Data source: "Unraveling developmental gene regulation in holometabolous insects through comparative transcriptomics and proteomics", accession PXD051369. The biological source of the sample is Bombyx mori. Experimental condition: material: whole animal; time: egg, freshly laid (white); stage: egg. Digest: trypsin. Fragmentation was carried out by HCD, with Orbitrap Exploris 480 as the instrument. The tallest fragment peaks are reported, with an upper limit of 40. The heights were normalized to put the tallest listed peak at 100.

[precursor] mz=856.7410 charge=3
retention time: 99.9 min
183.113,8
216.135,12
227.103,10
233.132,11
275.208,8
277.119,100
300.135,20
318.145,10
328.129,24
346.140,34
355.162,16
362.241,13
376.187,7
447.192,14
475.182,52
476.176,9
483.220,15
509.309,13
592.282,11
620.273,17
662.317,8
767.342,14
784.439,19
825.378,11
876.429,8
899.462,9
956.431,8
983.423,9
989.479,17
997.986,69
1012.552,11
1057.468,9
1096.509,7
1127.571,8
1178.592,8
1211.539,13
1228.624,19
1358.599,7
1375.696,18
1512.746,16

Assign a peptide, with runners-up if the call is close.
[-17.0265]-QSFEVPEQQHFTDLDFQFSKK
Certainty: 0.99

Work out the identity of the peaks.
{"y2": 275.208, "y3": 362.241, "y4": 509.309, "y6": 784.439, "y7": 899.462, "y8": 1012.552, "y9": 1127.571, "y10": 1228.624, "y11": 1375.696, "y12": 1512.746, "y16²⁺": 997.986, "b3": 346.140, "b4": 475.182, "y14-NH3²⁺": 876.429, "y16-NH3²⁺": 989.479, "b3-H2O": 328.129, "a3": 318.145, "a4": 447.192, "internal-SK": 216.135, "internal-PE": 227.103, "internal-FE": 277.119, "internal-PEQ": 355.162, "internal-FEV": 376.187, "internal-PEQQ": 483.220}

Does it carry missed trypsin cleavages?
Total missed: 1 (after K20).

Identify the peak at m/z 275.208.
Peak m/z 275.208 -> y2: the last 2 residues (KK), charge 1+.

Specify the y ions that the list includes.
y2, y3, y4, y6, y7, y8, y9, y10, y11, y12 and y16.